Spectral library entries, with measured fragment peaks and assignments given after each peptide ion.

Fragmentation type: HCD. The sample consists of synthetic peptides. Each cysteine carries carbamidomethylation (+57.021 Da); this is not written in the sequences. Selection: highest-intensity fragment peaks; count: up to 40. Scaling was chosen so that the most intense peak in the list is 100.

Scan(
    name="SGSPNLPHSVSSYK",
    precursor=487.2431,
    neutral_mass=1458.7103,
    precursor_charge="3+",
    peak_list={614.818: (100, "y11²⁺"), 433.222: 64, 481.240: (48, "precursor-H2O³⁺"), 410.215: (30, "y11³⁺"), 658.335: (29, "y12²⁺"), 439.225: (28, "y12³⁺"), 232.092: (17, "b3"), 145.061: (16, "b2"), 686.845: (13, "y13²⁺"), 904.450: (10, "y8"), 509.271: (10, "y9²⁺"), 566.292: (9, "y10²⁺"), 452.729: (8, "y8²⁺"), 427.549: 5, 117.066: (5, "a2"), 325.186: (5, "internal PNL"), 281.124: 4, 204.097: (4, "a3"), 613.811: 4, 212.103: (4, "internal PN"), 409.543: 4, 427.219: 4, 670.340: (3, "y6"), 404.206: (3, "y7²⁺"), 452.229: 3, 186.087: 3, 475.567: 3, 187.071: 3, 649.329: (3, "y12-H2O²⁺"), 606.309: (2, "y11-NH3²⁺"), 475.236: 2, 678.341: (2, "y13-H2O²⁺ M+1"), 677.837: (2, "y13-H2O²⁺"), 412.219: (2, "internal SPNL"), 605.813: (2, "y11-H2O²⁺"), 484.240: (2, "y4"), 1017.528: (1, "y9"), 147.112: (1, "y1"), 129.102: (1, "y1-H2O"), 214.081: (1, "b3-H2O")}
)
Estimated probability: 99%

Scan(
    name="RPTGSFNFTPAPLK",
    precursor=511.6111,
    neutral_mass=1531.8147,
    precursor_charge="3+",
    peak_list={525.338: (100, "y5"), 760.371: (45, "b7"), 120.081: (37, "imm. F"), 505.607: (31, "precursor-H2O³⁺"), 626.385: (27, "y6"), 357.249: (24, "y3"), 504.747: (23, "b9²⁺"), 454.223: (20, "b8²⁺"), 263.173: (19, "y5²⁺"), 482.236: (18, "b5-NH3"), 646.329: (18, "b6"), 907.440: (17, "b8"), 496.234: (16, "b9-NH3²⁺"), 380.689: (16, "b7²⁺"), 499.261: (15, "b5"), 773.454: (13, "y7"), 499.933: 9, 293.116: 8, 481.744: 6, 313.696: (6, "y6²⁺"), 431.713: 5, 473.231: 5, 440.226: 5, 380.126: 5, 495.742: (4, "b9-H2O²⁺"), 1008.487: (4, "b9"), 428.286: (4, "y4"), 887.497: (4, "y8"), 262.118: (4, "internal FN"), 249.123: (4, "internal FT"), 147.113: (3, "y1"), 379.233: (3, "internal PAPL"), 481.250: (3, "b5-H2O"), 254.160: (3, "b2"), 618.334: (3, "a6"), 221.128: (3, "internal FT-CO"), 275.105: 3, 487.228: 2, 309.670: 2, 879.445: (2, "a8")}
)
Estimated probability: 99%